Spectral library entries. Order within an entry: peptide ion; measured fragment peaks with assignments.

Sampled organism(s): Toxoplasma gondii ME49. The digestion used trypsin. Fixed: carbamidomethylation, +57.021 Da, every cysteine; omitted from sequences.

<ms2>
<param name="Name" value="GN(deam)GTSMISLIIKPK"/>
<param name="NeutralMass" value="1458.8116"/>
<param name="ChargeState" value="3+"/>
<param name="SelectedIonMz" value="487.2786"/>
<moz>147.112 159.077 173.055 173.128 219.079 227.175 228.098 242.186 244.165 285.119 314.207 356.260 359.137 372.261 399.776 427.291 455.276 456.318 460.262 469.255 469.442 469.892 473.281 477.264 478.282 485.345 496.245 513.179 550.803 565.354 576.613 598.429 615.879 635.384 644.389 711.511 731.302 798.545 862.397 911.627</moz>
<height>18 13 38 19 16 12 16 16 57 16 14 14 12 30 30 16 21 15 19 27 13 12 13 14 16 62 12 13 12 38 11 100 16 14 22 15 14 79 12 29</height>
<assignment>"y(1)" "int. GT" "b(2)" "" "int. SM" "int. LI" "" "int. IK" "y(2)" "" "int. ISL" "y(6)(2+)" "" "y(3)" "y(7)(2+)" "int. ISLI" "" "y(8)(2+)" "" "" "" "" "" "" "" "y(4)" "" "" "" "y(10)(2+)" "" "y(5)" "y(11)(2+)" "y(12)-18(2+)" "y(12)(2+)" "y(6)" "b(8)-18" "y(7)" "b(9)" "y(8)"</assignment>
</ms2>
Reliability: good